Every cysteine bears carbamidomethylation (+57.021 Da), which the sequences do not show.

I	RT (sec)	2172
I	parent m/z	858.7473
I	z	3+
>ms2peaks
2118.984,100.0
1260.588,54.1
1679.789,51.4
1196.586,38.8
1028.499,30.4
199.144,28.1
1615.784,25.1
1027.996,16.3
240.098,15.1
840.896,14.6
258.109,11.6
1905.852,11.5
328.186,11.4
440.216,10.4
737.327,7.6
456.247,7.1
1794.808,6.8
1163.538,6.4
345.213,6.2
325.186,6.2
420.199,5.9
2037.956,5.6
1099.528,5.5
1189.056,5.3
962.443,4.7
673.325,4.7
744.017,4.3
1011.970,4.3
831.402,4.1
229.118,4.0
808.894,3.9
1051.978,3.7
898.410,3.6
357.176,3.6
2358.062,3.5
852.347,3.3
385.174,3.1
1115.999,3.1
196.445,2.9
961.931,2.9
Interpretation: VVEQPVQDPANHPPTLDSEAQM(ox)R [fairly confident, 90%]
Mods: oxidation on M22 | Mass error: +0.8 ppm | Bond coverage: 10 of 22 | Species: Sordaria macrospora | Stretches of unproven order: P5-V6, P9-H12, P14-L16, S18-R23
Identified fragments: 199.144 = b(2), 229.118 = int(VE), 240.098 = int(EQ-H2O), 258.109 = int(EQ), 325.186 = int(QPV), 328.186 = b(3), 357.176 = int(VEQ), 420.199 = int(PANH), 440.216 = int(PVQD), 456.247 = b(4), 673.325 = y(6)-CH4SO, 737.327 = y(6), 831.402 = y(15)-H2O 2+, 852.347 = y(7), 961.931 = y(17) 2+, 1163.538 = y(10), 1196.586 = y(11)-CH4SO, 1260.588 = y(11), 1615.784 = y(15)-CH4SO, 1679.789 = y(15), 1794.808 = y(16), 1905.852 = y(17)-NH3, 2118.984 = y(19), 2358.062 = y(21)-H2O

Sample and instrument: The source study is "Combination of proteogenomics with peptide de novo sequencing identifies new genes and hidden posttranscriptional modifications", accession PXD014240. Biological source: Sordaria macrospora. Recorded for this sample: strain: R19027 (wild type); genotype: wild type; genome: PRJNA391581; material: mycelium; time: 7 days; medium: BMM liquid medium; method: trypsin digestion, pH 8. Protease for the digest: trypsin.